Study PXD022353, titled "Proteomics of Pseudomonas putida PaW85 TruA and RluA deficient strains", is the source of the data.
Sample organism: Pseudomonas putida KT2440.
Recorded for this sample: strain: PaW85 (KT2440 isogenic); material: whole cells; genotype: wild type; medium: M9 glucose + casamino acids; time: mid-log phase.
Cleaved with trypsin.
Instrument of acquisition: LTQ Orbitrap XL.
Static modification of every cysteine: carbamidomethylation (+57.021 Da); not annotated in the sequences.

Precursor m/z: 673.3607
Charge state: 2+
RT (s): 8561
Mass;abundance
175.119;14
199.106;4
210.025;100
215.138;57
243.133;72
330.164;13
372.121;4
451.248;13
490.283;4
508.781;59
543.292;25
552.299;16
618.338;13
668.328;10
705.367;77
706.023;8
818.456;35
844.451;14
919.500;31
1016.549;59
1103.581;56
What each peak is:
- y_1 +R, 175.119
- y_4 +ALM, 490.283
- y_5 +Q, 618.338
- y_6 +S, 705.367
- y_7 +L, 818.456
- y_8 +T, 919.500
- y_9 +P, 1016.549
- y_9 2+, 508.781
- y_10 +S, 1103.581
- y_10 2+, 552.299
- b_2 +LE, 243.133
- b_3 +S, 330.164
- y_8-H2O 2+, 451.248
- y_10-H2O 2+, 543.292
- a_2, 215.138
- int(PT), 199.106
Assignment: LESPTLSQALMR
Reliability: very high
Calculated mass: 1344.7071 Da | Error: -0.2 ppm | Intensity explained: 80% | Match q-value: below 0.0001 | Protein's organism: Pseudomonas putida